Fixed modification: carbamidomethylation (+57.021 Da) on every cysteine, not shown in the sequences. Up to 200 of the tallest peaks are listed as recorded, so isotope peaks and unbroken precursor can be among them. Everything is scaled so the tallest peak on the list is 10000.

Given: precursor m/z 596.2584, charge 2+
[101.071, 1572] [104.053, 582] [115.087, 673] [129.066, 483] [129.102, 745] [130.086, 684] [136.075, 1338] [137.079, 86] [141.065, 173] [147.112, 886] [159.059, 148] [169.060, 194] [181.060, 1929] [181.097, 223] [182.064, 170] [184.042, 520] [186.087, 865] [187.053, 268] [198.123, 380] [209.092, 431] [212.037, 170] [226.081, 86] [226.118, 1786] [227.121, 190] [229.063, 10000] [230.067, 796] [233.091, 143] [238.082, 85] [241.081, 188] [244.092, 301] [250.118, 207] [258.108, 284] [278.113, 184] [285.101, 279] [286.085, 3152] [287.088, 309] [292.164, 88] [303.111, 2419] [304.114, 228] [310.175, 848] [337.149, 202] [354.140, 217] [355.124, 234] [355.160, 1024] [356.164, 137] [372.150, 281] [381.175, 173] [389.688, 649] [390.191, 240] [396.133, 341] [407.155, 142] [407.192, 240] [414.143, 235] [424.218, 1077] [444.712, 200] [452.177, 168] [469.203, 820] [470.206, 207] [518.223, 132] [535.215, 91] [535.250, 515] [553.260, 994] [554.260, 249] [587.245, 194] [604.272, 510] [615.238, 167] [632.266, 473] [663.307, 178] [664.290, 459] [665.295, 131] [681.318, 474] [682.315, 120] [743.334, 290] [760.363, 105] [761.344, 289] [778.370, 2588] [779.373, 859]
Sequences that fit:
  MN[Ammonia-loss]GQPQENYK (confidence 0.70)
Marked peaks:
* 101.071 = imm Q
* 104.053 = imm M
* 129.102 = y1-H2O
* 130.086 = y1-NH3
* 136.075 = imm Y
* 137.079 = imm Y 13C
* 147.112 = y1
* 186.087 = internal-GQ
* 198.123 = internal-QP-CO
* 212.037 = b2-NH3
* 226.081 = internal-EN-H2O
* 226.118 = internal-QP
* 227.121 = internal-QP 13C
* 229.063 = b2
* 230.067 = b2 13C
* 244.092 = internal-EN
* 250.118 = internal-NY-CO
* 258.108 = internal-QE
* 278.113 = internal-NY
* 286.085 = b3
* 287.088 = b3 13C
* 292.164 = y2-H2O
* 310.175 = y2
* 337.149 = internal-PQE-H2O
* 354.140 = internal-QEN-H2O
* 355.160 = internal-PQE
* 356.164 = internal-PQE 13C
* 372.150 = internal-QEN
* 381.175 = y6-NH3 2+
* 389.688 = y6 2+
* 390.191 = y6 2+ 13C
* 396.133 = b4-H2O
* 407.155 = internal-ENY
* 407.192 = y3-NH3
* 414.143 = b4
* 424.218 = y3
* 444.712 = y7-H2O 2+
* 469.203 = internal-PQEN
* 470.206 = internal-PQEN 13C
* 535.215 = internal-QENY
* 535.250 = y4-H2O
* 553.260 = y4
* 554.260 = y4 13C
* 632.266 = internal-PQENY
* 663.307 = y5-H2O
* 664.290 = y5-NH3
* 665.295 = y5-NH3 13C
* 681.318 = y5
* 682.315 = y5 13C
* 760.363 = y6-H2O
* 761.344 = y6-NH3
* 778.370 = y6
* 779.373 = y6 13C

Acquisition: The sample was prepared from Rattus norvegicus. Conditions of this sample: method: nanoLC-MS/MS, data-dependent acquisition, label-free. The proteins had been digested by trypsin.